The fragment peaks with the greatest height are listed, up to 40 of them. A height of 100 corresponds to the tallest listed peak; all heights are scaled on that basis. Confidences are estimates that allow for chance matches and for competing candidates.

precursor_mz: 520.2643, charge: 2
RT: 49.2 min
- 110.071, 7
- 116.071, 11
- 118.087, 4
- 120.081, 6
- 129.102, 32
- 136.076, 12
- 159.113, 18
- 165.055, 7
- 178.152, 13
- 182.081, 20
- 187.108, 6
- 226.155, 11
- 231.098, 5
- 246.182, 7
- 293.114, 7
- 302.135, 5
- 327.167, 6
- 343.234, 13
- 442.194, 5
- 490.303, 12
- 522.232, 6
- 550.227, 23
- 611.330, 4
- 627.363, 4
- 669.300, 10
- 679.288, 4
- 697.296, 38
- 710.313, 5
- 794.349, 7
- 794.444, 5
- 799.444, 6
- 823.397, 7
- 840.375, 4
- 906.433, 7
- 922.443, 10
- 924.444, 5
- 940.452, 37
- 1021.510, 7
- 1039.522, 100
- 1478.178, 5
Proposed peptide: [-17.0265]-QEATHFPKV
Confidence: 99%
Chemical formula: C48H70N12O14; Calculated monoisotopic mass: 1038.5134 Da; Error: +0.6 ppm; Explained intensity: 52%; Bond coverage: 6 of 8; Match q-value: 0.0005; Neutral mass: 1038.514 Da
What each peak is:
- 110.071, 7 Imm-H
- 116.071, 11 n/a
- 118.087, 4 y1
- 120.081, 6 Imm-F
- 129.102, 32 n/a
- 136.076, 12 n/a
- 159.113, 18 n/a
- 165.055, 7 n/a
- 178.152, 13 n/a
- 182.081, 20 n/a
- 187.108, 6 n/a
- 226.155, 11 n/a
- 231.098, 5 n/a
- 246.182, 7 y2
- 293.114, 7 n/a
- 302.135, 5 internal EAT
- 327.167, 6 n/a
- 343.234, 13 y3
- 442.194, 5 n/a
- 490.303, 12 y4
- 522.232, 6 a5
- 550.227, 23 b5
- 611.330, 4 n/a
- 627.363, 4 y5
- 669.300, 10 a6
- 679.288, 4 b6-H2O
- 697.296, 38 b6
- 710.313, 5 n/a
- 794.349, 7 b7
- 794.444, 5 n/a
- 799.444, 6 y7
- 823.397, 7 n/a
- 840.375, 4 n/a
- 906.433, 7 n/a
- 922.443, 10 b8
- 924.444, 5 n/a
- 940.452, 37 n/a
- 1021.510, 7 n/a
- 1039.522, 100 p
- 1478.178, 5 n/a

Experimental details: The sample is from Homo sapiens. Sample details: strain: HCT116; material: colon cancer cells. The peptides were not produced by a protease digestion step. Spectra were acquired on Orbitrap Fusion Lumos.